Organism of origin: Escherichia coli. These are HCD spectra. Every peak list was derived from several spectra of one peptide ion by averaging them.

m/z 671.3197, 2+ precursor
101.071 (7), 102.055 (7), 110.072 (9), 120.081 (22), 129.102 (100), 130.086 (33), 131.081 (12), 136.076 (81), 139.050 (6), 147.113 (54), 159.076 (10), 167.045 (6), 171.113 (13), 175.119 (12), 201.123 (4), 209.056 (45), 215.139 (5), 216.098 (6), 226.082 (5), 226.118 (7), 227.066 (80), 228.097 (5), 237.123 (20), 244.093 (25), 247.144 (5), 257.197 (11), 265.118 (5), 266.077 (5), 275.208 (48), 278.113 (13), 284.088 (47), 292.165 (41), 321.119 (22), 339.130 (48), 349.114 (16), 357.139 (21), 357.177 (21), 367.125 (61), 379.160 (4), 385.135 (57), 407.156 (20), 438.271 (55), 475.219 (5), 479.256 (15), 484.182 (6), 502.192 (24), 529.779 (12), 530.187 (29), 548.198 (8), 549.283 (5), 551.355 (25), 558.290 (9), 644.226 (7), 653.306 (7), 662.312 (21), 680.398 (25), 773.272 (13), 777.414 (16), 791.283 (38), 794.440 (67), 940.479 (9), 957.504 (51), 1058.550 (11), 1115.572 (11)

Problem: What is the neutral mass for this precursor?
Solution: First m/z − 1.00728, then × 2: 1340.625 Da.

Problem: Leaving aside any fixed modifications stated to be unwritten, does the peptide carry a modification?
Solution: Yes, the peptide carries cyclisation to pyroglutamate on E1 and deamidation on N2.

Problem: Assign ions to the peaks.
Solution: y1 147.113, y2 275.208, y3 438.271, y4 551.355, y5 680.398, y6 794.440, y7 957.504, y7(2+) 479.256, y8 1058.550, y8(2+) 529.779, y9 1115.572, y9(2+) 558.290, b2 227.066, b3 284.088, b4 385.135, b5 548.198, b7 791.283, y1-H2O 129.102, y1-NH3 130.086, y2-H2O 257.197, y6-NH3 777.414, y7-NH3 940.479, y9-H2O(2+) 549.283, b2-H2O 209.056, b3-H2O 266.077, b4-H2O 367.125, b5-H2O 530.187, b6-H2O 644.226, b7-H2O 773.272, a4 357.139, precursor-H2O(2+) 662.312, internal GT-CO 131.081, internal GT 159.076, internal NE-CO 216.098, internal NE-H2O 226.082, internal TY-CO 237.123, internal NE 244.093, internal TY 265.118, internal YN 278.113, internal YK 292.165, internal NEI 357.177, internal TYN 379.160, internal YNE 407.156, immonium E 102.055, immonium Y 136.076

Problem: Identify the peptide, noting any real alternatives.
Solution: E[-18.0106]N[+0.9840]GTYNEIYKK, confident

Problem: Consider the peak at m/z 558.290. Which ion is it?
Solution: At m/z 558.290 the ion is y9(2+), which denotes the last 9 residues (GTYNEIYKK), charge 2+.

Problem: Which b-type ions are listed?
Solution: b2, b3, b4, b5 and b7.